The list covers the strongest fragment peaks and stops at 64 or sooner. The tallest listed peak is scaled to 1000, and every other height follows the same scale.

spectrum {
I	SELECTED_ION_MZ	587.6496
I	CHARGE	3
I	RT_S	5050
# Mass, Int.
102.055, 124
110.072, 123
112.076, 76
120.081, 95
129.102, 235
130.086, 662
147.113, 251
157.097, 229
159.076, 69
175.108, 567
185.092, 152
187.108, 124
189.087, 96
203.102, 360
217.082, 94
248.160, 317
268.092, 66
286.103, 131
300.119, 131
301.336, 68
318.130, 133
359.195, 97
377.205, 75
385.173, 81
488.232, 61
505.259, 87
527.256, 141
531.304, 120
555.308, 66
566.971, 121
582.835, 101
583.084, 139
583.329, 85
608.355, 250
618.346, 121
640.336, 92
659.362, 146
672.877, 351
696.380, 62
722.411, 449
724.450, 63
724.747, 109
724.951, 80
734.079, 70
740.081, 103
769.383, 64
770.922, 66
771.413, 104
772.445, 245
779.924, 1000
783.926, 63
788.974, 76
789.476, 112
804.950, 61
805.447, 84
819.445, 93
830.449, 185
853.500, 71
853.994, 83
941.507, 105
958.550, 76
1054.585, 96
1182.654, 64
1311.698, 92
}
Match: TTDVEGRLSALLQETK
Estimated confidence: 0.99
Elemental formula: C74H129N21O28
Theoretical neutral mass: 1759.9316 Da
Explained intensity: 59%
Bonds covered: 10 of 15
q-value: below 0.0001
Protein match: General vesicular transport factor p115 (Uso1, Q9Z1Z0)
Species: Mus musculus
Precursor neutral mass: 1759.927 Da
Residues whose order the peaks leave open: G6-L11
Annotated peaks: {"y14^2": 779.924, "y1-NH3": 130.086, "a2": 175.108, "y13^2": 722.411, "b2": 203.102, "y12^2": 672.877, "y2": 248.160, "y1": 147.113, "y11^2": 608.355, "y1-H2O": 129.102, "y15^2": 830.449, "b2-H2O": 185.092, "b3": 318.130, "b3-H2O": 300.119, "E immonium": 102.055, "y5": 618.346, "y14-NH3^2": 771.413, "y3-H2O": 359.195, "y4": 505.259, "y3": 377.205, "int(SA)": 159.076, "y14-H2O^2": 770.922, "y4-NH3": 488.232}
Likely co-fragmented peptide: DTSVLQWRVA, charge 2, m/z 587.81; its peaks: b2 217.082, y4 531.304, y5 659.362, y6 772.445, y8 958.550

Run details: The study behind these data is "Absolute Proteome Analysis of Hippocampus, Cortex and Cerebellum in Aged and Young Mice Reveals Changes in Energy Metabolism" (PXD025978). The sample originates from Mus musculus. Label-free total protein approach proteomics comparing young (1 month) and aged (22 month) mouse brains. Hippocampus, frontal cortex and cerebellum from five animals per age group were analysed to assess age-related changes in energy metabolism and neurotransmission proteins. Sample details: strain: C57BL/10J; extract: SDS lysate, MED FASP LysC and trypsin digest. The sample was digested using trypsin. Mass spectrometer: Q Exactive HF. Fragmentation method: HCD.